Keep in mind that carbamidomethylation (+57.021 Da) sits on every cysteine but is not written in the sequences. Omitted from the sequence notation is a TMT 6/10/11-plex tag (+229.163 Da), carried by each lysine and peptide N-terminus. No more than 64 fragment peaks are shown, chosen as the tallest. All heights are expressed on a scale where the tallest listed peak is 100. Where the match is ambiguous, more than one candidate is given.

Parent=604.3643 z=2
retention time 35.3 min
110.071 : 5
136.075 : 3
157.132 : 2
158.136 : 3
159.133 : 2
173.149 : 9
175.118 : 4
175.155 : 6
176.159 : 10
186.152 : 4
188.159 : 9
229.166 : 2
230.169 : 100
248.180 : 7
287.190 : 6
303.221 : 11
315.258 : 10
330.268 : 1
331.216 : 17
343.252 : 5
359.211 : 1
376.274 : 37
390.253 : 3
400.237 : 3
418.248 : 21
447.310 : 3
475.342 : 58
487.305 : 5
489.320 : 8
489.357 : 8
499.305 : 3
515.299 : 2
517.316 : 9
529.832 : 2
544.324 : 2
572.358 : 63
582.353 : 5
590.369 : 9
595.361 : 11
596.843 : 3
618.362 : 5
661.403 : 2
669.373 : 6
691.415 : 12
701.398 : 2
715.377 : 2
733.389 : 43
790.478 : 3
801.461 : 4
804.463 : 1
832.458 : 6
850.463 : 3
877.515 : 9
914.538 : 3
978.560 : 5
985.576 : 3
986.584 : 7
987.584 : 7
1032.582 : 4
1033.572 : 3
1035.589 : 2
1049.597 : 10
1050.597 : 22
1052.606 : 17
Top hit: TSVTDVK (confidence 99%)
Precursor mass error: -7.0 ppm
Cleavages seen: 6 of 6
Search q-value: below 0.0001
From protein: Nucleoporin SEH1 (Seh1l, Q8R2U0)
Location: 114-120
Protein's organism: Mus musculus
Observed mass: 1206.714 Da
Annotation: 376.274 -> y1 | 475.342 -> y2 | 590.369 -> y3 | 691.415 -> y4 | 790.478 -> y5 | 877.515 -> y6 | 331.216 -> b1 | 418.248 -> b2 | 517.316 -> b3 | 618.362 -> b4 | 733.389 -> b5 | 832.458 -> b6 | 572.358 -> y3-H2O | 400.237 -> b2-H2O | 499.305 -> b3-H2O | 715.377 -> b5-H2O | 303.221 -> a1 | 390.253 -> a2 | 489.320 -> a3 | 804.463 -> a6 | 595.361 -> p-H2O²⁺ | 230.169 -> cleaved tag

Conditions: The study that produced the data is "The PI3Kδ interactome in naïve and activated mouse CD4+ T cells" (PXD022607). In terms of species, the sample is from Mus musculus. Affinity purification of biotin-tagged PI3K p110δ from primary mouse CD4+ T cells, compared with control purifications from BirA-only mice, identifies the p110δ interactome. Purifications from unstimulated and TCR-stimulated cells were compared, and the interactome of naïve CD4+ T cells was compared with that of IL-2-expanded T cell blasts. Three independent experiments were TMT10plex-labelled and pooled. The protease used was trypsin. Data were collected with HCD fragmentation on Q Exactive Plus.